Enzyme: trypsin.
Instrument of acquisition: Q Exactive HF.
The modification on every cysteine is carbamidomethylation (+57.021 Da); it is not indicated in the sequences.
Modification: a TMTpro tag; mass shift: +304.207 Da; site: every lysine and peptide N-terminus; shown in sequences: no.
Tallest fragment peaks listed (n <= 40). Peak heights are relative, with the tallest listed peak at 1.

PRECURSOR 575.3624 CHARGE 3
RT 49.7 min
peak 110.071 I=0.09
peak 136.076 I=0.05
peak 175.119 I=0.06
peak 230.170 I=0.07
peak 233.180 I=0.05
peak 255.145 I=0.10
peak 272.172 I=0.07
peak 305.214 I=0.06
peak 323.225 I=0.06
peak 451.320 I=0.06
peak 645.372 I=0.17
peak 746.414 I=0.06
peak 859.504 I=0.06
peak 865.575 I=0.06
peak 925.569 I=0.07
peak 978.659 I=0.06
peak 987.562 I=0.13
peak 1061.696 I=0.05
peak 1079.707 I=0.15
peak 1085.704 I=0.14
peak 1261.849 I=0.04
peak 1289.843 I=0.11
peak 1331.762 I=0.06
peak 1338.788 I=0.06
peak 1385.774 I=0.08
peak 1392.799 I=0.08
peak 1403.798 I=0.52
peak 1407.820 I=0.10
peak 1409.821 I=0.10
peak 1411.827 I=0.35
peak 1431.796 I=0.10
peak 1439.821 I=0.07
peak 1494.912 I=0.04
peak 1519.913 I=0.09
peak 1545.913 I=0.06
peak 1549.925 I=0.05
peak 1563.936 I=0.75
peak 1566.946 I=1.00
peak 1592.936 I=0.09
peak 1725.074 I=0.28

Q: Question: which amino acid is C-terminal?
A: R, arginine.

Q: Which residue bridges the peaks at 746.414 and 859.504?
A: Peak-to-peak difference 113.090; matches leucine or isoleucine (L/I), residue mass 113.084.

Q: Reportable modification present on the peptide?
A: No, none to report.

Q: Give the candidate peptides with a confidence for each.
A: KQLTPLYPR, very high, 99%

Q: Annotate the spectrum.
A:
645.372,y5
1079.707,b4
987.562,y8
1289.843,b6
255.145,y2-NH3
272.172,y2
305.214,intact tag
865.575,b2
978.659,b3
746.414,y6
175.119,y1
859.504,y7
136.076,imm. Y
1061.696,b4-H2O
1261.849,a6

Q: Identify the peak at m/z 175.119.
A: The ion y1 accounts for m/z 175.119: the last residue (R), charge 1+.

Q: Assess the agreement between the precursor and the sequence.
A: The m/z should be 575.3620 in theory, so the error is +0.7 ppm.

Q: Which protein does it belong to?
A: Serine--tRNA ligase, mitochondrial (Sars2, D3ZM09), residues 147 to 155.